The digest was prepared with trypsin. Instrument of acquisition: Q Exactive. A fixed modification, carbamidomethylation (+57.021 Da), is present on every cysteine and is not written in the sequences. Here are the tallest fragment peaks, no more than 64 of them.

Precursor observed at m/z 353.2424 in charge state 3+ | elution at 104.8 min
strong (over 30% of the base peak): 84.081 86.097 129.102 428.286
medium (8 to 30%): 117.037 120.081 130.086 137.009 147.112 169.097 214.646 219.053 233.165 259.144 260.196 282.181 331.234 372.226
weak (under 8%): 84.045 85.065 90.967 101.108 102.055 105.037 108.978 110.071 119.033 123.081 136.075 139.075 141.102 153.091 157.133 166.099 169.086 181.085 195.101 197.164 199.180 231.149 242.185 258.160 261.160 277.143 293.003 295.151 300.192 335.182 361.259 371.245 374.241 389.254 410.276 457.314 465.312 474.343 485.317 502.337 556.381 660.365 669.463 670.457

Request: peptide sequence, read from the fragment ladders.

The precursor ion (m/z 353.2424, charge 3+) has a neutral mass of 1056.705 Da.

y ladder, read from the C-terminal end, beginning with water plus a proton (19.018):
y1 147.112: +128.094 = K
y2 260.196: +113.084 = L/I
y3 331.234: +71.038 = A
y4 428.286: +97.052 = P
y5 556.381: +128.095 = K
y6 669.463: +113.082 = L/I
Remainder from the last y ion to MH+: 388.25 = an unread stretch

b ions: N-terminus first, starting mass one proton (1.007):
b 389.254: +388.247 = an unread stretch
b 502.337: +113.083 = L/I

Result: [388.247]LKPALK, incomplete where a mass is shown. I and L are not distinguished.

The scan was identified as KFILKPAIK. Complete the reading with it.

388.247 Da is KFI, whose residues add up to 388.247.
Whole peptide: calculated 1056.706 Da, measured 1056.705.

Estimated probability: 0.99
Peak annotations: imm. K-NH3 = 84.081, y1-H2O = 129.102, imm. L/I = 86.097, y4 = 428.286, y4++ = 214.646, y1 = 147.112, b2-NH3 = 259.144, imm. F = 120.081, y1-NH3 = 130.086, y2 = 260.196, b3-NH3 = 372.226, internal-PAI = 282.181, y3 = 331.234, y6 = 669.463, b4 = 502.337, y2-H2O = 242.185, b3 = 389.254, y5 = 556.381, a4 = 474.343, y4-H2O = 410.276, b3-H2O = 371.245, a1 = 101.108, a3 = 361.259, b2-H2O = 258.160, y8++ = 465.312, internal-FIL = 374.241